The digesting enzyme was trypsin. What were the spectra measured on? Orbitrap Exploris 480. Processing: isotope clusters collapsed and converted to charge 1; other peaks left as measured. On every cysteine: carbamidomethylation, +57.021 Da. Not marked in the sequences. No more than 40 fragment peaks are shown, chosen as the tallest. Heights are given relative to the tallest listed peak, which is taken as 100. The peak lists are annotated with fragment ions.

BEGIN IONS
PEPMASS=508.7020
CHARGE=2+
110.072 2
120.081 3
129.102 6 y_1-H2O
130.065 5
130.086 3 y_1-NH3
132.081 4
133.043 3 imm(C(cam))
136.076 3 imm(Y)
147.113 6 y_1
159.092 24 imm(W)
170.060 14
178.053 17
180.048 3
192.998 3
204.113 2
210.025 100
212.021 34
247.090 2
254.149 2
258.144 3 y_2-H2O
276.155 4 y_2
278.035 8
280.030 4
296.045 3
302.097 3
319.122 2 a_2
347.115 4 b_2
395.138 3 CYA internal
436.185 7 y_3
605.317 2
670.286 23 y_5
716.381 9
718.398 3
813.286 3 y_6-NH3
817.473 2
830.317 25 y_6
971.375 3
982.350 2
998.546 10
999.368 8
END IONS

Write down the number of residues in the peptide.
7 residues in total.

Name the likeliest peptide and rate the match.
* WCYACEK (0.99)

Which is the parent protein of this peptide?
Ubiquitin carboxyl-terminal hydrolase 20 (USP20, Q9Y2K6), residues 82 to 88.

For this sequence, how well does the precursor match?
A theoretical m/z of 508.7019 puts the error at +0.3 ppm.